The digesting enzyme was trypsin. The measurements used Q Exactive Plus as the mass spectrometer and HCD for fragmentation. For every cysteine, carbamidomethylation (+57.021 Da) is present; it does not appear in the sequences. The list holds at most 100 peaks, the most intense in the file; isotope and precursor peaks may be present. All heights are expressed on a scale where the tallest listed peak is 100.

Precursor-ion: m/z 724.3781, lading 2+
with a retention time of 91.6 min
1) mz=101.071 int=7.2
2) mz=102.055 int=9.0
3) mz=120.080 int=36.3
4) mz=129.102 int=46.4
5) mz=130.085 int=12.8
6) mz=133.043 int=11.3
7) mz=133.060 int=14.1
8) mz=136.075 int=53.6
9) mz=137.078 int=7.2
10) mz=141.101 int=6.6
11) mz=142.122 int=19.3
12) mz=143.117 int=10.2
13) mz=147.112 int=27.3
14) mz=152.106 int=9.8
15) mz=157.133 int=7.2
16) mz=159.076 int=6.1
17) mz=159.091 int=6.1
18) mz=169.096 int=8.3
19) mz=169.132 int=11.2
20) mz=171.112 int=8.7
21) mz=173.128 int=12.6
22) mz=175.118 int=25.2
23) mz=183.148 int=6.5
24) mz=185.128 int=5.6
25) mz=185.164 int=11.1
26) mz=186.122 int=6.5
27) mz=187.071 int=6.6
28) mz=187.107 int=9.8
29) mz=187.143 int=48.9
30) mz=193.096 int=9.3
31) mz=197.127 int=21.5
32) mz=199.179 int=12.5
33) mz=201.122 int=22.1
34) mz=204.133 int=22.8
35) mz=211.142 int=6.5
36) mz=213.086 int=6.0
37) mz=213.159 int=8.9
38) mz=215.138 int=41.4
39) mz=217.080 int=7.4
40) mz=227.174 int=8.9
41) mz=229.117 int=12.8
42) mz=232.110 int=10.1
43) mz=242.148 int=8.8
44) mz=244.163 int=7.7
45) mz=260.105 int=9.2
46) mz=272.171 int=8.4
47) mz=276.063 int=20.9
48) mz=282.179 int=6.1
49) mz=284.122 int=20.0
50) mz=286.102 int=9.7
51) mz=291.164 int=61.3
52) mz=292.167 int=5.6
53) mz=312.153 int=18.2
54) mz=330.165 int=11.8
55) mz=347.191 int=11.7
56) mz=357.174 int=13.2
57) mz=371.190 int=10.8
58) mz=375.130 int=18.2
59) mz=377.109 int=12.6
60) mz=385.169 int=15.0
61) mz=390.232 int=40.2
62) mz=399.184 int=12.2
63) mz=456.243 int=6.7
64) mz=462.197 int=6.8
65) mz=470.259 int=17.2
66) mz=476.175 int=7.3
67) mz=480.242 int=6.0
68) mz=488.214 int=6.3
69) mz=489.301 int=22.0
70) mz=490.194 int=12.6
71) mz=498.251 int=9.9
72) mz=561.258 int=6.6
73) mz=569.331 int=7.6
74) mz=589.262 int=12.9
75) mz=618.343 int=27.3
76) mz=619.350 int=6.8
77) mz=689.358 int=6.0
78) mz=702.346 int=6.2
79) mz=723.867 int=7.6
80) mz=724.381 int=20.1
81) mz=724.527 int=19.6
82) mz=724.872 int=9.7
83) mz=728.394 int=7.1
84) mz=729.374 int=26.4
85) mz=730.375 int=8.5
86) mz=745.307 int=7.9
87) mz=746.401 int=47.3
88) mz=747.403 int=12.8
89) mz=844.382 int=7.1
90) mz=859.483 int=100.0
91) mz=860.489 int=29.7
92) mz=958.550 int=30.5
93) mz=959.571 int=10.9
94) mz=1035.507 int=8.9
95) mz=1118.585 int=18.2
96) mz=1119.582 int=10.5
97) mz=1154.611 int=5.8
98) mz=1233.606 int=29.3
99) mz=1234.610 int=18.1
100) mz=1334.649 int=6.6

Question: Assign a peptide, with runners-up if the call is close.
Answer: LTN[Deamidated]CVIQEVVSGK
Reliability: very high, 99%

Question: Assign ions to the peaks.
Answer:
mz,ion
101.071,imm(Q)
102.055,imm(E)
129.102,y1-18
130.085,y1-17
133.043,imm(C(cam))
147.112,y1
185.164,internal VI-28
186.122,y2-18
187.107,y2-17
187.143,a2
197.127,b2-18
201.122,internal EV-28
204.133,y2
213.159,internal VI
215.138,b2
217.080,internal TN[Deamidated]
229.117,internal EV
232.110,internal CV-28
242.148,internal IQ
260.105,internal CV
276.063,internal N[Deamidated]C
291.164,y3
292.167,y3 13C
312.153,b3-18
330.165,b3
357.174,internal QEV
371.190,internal IQE
375.130,internal N[Deamidated]CV
377.109,internal TN[Deamidated]C
390.232,y4
456.243,internal QEVV
462.197,a4
470.259,internal VIQE
476.175,internal TN[Deamidated]CV
488.214,internal N[Deamidated]CVI
489.301,y5
490.194,b4
589.262,b5
618.343,y6
619.350,y6 13C
702.346,b6
728.394,y7-18
729.374,y7-17
730.375,y7-17 13C
746.401,y7
747.403,y7 13C
859.483,y8
860.489,y8 13C
958.550,y9
1118.585,y10
1119.582,y10 13C
1233.606,y11
1234.610,y11 13C
1334.649,y12